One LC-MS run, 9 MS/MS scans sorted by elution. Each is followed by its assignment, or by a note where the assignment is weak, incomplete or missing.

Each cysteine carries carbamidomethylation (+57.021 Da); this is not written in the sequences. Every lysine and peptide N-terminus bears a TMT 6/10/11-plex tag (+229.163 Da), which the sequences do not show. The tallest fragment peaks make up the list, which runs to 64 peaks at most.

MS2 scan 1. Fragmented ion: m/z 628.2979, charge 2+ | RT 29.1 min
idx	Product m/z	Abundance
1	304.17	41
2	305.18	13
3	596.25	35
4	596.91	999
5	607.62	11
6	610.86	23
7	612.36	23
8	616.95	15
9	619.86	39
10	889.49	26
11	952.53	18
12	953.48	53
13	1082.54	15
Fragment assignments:
m/z 304.17: y2
m/z 952.53: b6
Match: DMSM[+15.9949]LEER (very low); alternatively DM[+15.9949]SMLEER (very low)
Localization is not certain.

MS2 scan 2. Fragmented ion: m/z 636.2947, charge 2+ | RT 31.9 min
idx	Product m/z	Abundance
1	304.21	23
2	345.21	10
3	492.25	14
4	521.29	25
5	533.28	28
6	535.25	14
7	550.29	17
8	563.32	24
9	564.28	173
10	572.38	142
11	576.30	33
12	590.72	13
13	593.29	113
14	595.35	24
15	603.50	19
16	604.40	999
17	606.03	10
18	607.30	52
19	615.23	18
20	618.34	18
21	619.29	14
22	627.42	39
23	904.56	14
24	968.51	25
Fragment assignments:
m/z 627.42: prec-H2O(2+)
m/z 968.51: b6
m/z 304.21: y2
Match: DM[+15.9949]SM[+15.9949]LEER (fairly high)
Mods: oxidation on M2 and oxidation on M4
Elemental formula: C47[13C]4H87N12[15N]O20S2
Precursor mass error: +1.0 ppm
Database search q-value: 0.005
Organism: Homo sapiens

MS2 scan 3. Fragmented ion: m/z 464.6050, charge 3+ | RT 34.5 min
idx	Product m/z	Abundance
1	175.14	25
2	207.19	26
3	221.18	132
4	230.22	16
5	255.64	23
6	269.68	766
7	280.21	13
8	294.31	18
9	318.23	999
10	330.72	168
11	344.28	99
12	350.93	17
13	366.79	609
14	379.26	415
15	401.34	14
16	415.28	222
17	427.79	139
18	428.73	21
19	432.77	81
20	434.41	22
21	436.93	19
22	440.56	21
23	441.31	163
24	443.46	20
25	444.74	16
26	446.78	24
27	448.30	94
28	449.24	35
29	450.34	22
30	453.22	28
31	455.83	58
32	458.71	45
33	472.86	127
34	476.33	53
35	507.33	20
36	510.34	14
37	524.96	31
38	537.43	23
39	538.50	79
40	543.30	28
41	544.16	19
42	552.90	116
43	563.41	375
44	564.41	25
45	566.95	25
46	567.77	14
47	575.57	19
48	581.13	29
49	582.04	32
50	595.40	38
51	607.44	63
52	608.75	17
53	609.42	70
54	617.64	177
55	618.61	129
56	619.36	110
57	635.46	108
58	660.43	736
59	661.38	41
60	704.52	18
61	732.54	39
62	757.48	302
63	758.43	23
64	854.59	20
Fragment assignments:
m/z 318.23: b5(2+)
m/z 269.68: b4(2+)
m/z 660.43: y6
m/z 366.79: b6(2+)
m/z 379.26: y7(2+)
m/z 563.41: y5
m/z 757.48: y7
m/z 415.28: b7(2+)
m/z 330.72: y6(2+)
m/z 441.31: b3
m/z 427.79: y8(2+)
m/z 221.18: b3(2+)
m/z 635.46: b5
m/z 344.28: b2
m/z 448.30: y4-H2O
m/z 538.50: b4
m/z 609.42: b11(2+)
m/z 607.44: a5
m/z 476.33: y9(2+)
m/z 661.38: y6 13C
m/z 732.54: b6
m/z 449.24: y4-H2O 13C
m/z 524.96: y10(2+)
m/z 175.14: y1
m/z 564.41: y5 13C
m/z 758.43: y7 13C
m/z 854.59: y8
Match: GGPPPPPPPPPR (high)
Mods: only the fixed ones
Elemental formula: C63[13C]4H103N16[15N]O15
Precursor mass error: +0.5 ppm
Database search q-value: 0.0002
Organism: Homo sapiens

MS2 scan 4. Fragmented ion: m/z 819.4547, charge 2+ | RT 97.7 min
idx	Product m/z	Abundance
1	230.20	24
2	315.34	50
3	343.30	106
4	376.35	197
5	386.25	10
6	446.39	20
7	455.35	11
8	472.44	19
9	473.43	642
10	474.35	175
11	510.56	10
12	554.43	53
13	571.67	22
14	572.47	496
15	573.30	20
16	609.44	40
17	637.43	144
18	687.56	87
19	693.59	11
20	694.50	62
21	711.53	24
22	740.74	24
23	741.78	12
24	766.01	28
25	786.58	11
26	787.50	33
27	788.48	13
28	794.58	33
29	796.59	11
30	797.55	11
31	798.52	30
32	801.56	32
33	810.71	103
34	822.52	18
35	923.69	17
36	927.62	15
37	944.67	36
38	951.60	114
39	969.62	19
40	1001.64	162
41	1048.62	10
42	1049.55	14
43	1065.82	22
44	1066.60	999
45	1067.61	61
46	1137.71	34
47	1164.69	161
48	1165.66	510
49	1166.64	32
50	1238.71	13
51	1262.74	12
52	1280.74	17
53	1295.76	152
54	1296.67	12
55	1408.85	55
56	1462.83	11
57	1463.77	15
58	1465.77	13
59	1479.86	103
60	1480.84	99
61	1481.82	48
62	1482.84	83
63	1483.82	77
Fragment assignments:
m/z 1066.60: b7
m/z 473.43: y2
m/z 1165.66: b8
m/z 572.47: y3
m/z 376.35: y1
m/z 474.35: b2
m/z 1001.64: y7
m/z 1164.69: y8
m/z 1295.76: y9
m/z 637.43: b3
m/z 951.60: b6
m/z 343.30: b1
m/z 810.71: prec-H2O(2+)
m/z 687.56: y4
m/z 694.50: b4
m/z 1067.61: b7 13C
m/z 554.43: y3-H2O
m/z 315.34: a1
m/z 609.44: a3
m/z 944.67: y6
m/z 1137.71: a8
m/z 794.58: a5
m/z 1166.64: b8 13C
m/z 798.52: y5-H2O
m/z 446.39: a2
m/z 573.30: y3 13C
m/z 822.52: b5
m/z 1296.67: y9 13C
m/z 1262.74: b9
m/z 1048.62: b7-H2O
Match: LMYGQEDVPK (high)
Mods: only the fixed ones
Elemental formula: C68[13C]8H122N14[15N]2O21S
Precursor mass error: +2.9 ppm
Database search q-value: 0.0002
Organism: Homo sapiens

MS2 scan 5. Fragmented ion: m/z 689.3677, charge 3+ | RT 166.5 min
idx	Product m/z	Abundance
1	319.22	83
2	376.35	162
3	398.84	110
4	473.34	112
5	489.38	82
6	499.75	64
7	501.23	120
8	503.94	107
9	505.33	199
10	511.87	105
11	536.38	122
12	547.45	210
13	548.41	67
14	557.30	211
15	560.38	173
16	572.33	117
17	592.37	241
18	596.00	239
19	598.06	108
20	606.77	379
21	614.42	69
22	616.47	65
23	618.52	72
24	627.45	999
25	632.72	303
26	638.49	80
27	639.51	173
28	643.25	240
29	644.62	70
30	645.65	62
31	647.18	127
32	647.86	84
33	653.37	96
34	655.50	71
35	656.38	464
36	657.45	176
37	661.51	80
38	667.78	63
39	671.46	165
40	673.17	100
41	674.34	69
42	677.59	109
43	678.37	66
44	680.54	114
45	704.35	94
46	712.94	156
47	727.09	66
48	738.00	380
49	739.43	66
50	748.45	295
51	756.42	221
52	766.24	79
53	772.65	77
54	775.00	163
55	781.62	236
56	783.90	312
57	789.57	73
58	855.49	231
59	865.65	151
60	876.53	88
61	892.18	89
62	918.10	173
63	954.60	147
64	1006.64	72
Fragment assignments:
m/z 738.00: b13(2+)
m/z 632.72: y12(2+)
m/z 748.45: y7
m/z 592.37: y5
m/z 596.00: b10(2+)
m/z 781.62: b14(2+)
m/z 505.33: y4
m/z 918.10: b16(2+)
m/z 560.38: b9(2+)
m/z 865.65: b15-H2O(2+)
m/z 876.53: y8
m/z 319.22: y3
m/z 772.65: b14-H2O(2+)
m/z 1006.64: b8
m/z 614.42: b4
m/z 727.09: y14(2+)
Match: GEVVTSFGLAQGVSWSGR (fairly high)
Mods: only the fixed ones
Elemental formula: C89[13C]4H145N24[15N]O28
Precursor mass error: +0.8 ppm
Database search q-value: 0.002
Organism: Homo sapiens

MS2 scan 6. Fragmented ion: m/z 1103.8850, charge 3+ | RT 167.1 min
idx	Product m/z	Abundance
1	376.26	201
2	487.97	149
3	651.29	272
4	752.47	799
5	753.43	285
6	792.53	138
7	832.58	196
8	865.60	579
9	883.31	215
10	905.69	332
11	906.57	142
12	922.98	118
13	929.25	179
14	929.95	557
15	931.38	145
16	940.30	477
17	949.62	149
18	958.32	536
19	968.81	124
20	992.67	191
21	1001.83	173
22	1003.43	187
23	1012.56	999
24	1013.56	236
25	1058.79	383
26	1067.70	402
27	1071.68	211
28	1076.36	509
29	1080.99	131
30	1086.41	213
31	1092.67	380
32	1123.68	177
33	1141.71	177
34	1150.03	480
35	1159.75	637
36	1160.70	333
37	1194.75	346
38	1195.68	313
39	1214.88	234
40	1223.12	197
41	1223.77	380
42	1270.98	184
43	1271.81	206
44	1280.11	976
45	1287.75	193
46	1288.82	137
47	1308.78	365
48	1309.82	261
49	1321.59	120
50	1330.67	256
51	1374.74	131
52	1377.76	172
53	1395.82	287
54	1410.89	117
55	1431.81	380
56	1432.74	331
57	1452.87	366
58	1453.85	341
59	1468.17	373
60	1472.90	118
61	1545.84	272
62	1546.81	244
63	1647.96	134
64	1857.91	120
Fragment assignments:
m/z 1012.56: y6
m/z 1280.11: b23(2+)
m/z 752.47: y4
m/z 1159.75: y7 or y19(2+)
m/z 865.60: y5
m/z 929.95: y14(2+)
m/z 958.32: y15(2+)
m/z 1076.36: b20(2+)
m/z 1150.03: b21(2+)
m/z 940.30: b17(2+)
m/z 1058.79: y17(2+)
m/z 1431.81: y10
m/z 1468.17: b26(2+)
m/z 1452.87: b13
m/z 1308.78: b11
m/z 1194.75: b10
m/z 1453.85: b13 13C
m/z 905.69: b7
m/z 1432.74: y10 13C
m/z 1195.68: b10 13C
m/z 1395.82: b12
m/z 753.43: y4 13C
m/z 1545.84: y11
m/z 651.29: y3
m/z 1309.82: b11 13C
m/z 1546.81: y11 13C
m/z 1013.56: y6 13C
m/z 883.31: b16(2+)
m/z 376.26: y1
m/z 1223.12: b22(2+)
m/z 832.58: b15(2+)
m/z 1287.75: y8
m/z 992.67: b8
m/z 1123.68: b9
m/z 1141.71: y7-H2O
m/z 1001.83: y16(2+)
m/z 1377.76: b12-H2O
m/z 906.57: b7 13C
m/z 792.53: b6
m/z 1288.82: y8 13C
m/z 1374.74: y9
m/z 968.81: b18(2+)
m/z 1857.91: y14
Match: HTGPGLLSMANSGPNTNGSQFFLTCDK (high)
Mods: only the fixed ones
Elemental formula: C137[13C]8H227N37[15N]2O45S2
Precursor mass error: +0.2 ppm
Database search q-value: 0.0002
Organism: Homo sapiens

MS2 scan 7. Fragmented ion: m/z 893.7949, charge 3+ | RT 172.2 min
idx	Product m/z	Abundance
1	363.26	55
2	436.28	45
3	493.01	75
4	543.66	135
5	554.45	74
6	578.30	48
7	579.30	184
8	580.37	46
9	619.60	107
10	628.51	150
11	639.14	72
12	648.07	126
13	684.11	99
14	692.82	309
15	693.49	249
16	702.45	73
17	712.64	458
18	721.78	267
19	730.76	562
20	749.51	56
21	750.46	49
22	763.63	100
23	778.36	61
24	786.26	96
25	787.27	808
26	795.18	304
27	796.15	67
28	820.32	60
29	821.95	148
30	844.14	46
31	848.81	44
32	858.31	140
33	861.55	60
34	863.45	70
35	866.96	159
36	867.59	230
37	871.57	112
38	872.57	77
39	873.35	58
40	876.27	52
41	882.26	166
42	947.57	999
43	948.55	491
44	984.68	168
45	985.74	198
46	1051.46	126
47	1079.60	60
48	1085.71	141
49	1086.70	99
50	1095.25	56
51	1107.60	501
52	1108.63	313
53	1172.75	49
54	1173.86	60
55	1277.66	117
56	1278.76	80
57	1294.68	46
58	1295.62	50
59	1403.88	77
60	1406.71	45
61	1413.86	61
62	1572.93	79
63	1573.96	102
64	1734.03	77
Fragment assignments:
m/z 947.57: y9
m/z 787.27: b13(2+)
m/z 730.76: b12(2+)
m/z 1107.60: y10
m/z 948.55: y9 13C
m/z 1108.63: y10 13C
m/z 692.82: b11-H2O(2+)
m/z 985.74: b17-H2O(2+)
m/z 579.30: y5
m/z 984.68: b7
m/z 866.96: b14(2+)
m/z 1085.71: b8
m/z 858.31: b14-H2O(2+)
m/z 543.66: b8(2+)
m/z 1051.46: b18(2+)
m/z 1277.66: y12
m/z 871.57: b6
m/z 763.63: y7
m/z 1086.70: b8 13C
m/z 1278.76: y12 13C
m/z 1572.93: b13
m/z 872.57: b6 13C
m/z 554.45: y10(2+)
m/z 363.26: y3
m/z 1172.75: b9
m/z 580.37: y5 13C
m/z 1406.71: y13
Match: AIQESLLTSTEGLCPSALSETSR (high)
Mods: only the fixed ones
Elemental formula: C109[13C]4H192N29[15N]O42S
Precursor mass error: -0.3 ppm
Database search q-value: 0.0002
Organism: Homo sapiens

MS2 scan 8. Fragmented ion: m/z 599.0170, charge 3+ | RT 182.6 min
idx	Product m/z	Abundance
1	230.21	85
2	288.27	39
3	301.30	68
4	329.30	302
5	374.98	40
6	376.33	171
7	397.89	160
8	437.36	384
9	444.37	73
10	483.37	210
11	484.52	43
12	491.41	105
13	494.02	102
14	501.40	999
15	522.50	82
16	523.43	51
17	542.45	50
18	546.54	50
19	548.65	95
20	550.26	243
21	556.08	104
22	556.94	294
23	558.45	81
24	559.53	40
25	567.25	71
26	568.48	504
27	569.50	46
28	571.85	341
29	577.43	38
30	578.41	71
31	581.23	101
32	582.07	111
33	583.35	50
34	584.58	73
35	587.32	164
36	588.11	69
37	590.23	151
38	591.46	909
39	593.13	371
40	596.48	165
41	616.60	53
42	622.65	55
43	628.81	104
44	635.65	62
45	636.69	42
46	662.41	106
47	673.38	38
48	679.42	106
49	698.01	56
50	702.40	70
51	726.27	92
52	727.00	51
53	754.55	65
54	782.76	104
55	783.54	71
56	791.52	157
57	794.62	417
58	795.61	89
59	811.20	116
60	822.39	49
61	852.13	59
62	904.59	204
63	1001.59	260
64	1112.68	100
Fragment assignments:
m/z 501.40: y8(2+)
m/z 591.46: y10-H2O(2+)
m/z 568.48: a4
m/z 794.62: b6
m/z 437.36: b7-H2O(2+)
m/z 593.13: prec-H2O(3+)
m/z 329.30: b1
m/z 1001.59: y8
m/z 483.37: b3
m/z 904.59: y7
m/z 596.48: b4
m/z 397.89: b6(2+)
m/z 791.52: y6
m/z 811.20: b13(2+)
m/z 662.41: y5
m/z 494.02: b8-H2O(2+)
m/z 795.61: b6 13C
m/z 558.45: b9-H2O(2+)
m/z 578.41: b4-H2O
m/z 301.30: a1
m/z 754.55: b12(2+)
m/z 698.01: b11(2+)
m/z 484.52: b3 13C
m/z 288.27: y2
Match: VPGLPTPIENM[+15.9949]ILR (high)
Mods: oxidation on M11
Elemental formula: C78[13C]4H140N19[15N]O22S
Precursor mass error: +0.9 ppm
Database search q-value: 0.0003
Organism: Homo sapiens

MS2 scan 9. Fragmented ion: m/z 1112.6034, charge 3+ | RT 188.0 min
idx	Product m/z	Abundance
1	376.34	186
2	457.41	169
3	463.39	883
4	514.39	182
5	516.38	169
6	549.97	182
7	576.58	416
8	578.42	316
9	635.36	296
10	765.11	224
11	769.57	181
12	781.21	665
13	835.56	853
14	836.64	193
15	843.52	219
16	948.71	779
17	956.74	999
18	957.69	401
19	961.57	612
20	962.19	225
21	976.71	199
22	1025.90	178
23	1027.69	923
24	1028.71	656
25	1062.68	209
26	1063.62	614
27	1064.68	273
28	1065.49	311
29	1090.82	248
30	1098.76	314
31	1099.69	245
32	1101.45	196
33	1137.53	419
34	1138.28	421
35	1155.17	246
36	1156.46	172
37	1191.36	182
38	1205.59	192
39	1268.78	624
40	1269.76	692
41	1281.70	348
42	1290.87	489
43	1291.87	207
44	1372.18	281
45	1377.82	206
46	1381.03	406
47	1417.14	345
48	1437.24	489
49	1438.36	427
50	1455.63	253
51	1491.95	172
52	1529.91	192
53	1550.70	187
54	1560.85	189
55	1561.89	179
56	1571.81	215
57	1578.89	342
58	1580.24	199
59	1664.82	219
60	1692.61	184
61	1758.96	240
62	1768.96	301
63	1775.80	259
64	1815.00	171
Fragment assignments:
m/z 956.74: b7
m/z 1027.69: b8
m/z 463.39: y2
m/z 835.56: y5
m/z 948.71: y6
m/z 1028.71: b8 13C
m/z 1268.78: b11
m/z 1063.62: y7
m/z 1290.87: y9
m/z 1437.24: b26(2+)
m/z 1137.53: b21(2+)
m/z 576.58: y3
m/z 1381.03: b25(2+)
m/z 957.69: b7 13C
m/z 1578.89: y13
m/z 1098.76: b9
m/z 1064.68: y7 13C
m/z 1155.17: y20(2+)
m/z 1099.69: b9 13C
m/z 843.52: b6
m/z 1291.87: y9 13C
m/z 1377.82: y10
m/z 836.64: y5 13C
m/z 1529.91: b13
m/z 1560.85: y13-H2O
m/z 376.34: y1
m/z 549.97: b9(2+)
m/z 514.39: b8(2+)
m/z 1815.00: b16
m/z 457.41: b2
Match: NLVSEAIAAGIFNDLGSGSNIDLCVISK (high)
Mods: only the fixed ones
Elemental formula: C140[13C]8H245N35[15N]2O47S
Precursor mass error: +1.1 ppm
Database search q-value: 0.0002
Organism: Homo sapiens

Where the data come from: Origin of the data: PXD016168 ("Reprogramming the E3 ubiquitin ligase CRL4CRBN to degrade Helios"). The material is from Homo sapiens. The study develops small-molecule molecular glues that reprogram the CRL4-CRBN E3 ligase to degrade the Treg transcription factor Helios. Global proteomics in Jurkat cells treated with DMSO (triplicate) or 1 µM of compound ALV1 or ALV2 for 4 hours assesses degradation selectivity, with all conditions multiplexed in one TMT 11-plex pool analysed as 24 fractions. Digestion of the proteins employed trypsin. Run on Orbitrap Fusion Lumos, fragmented with CID. Expect fragment mass errors of up to 0.5 m/z.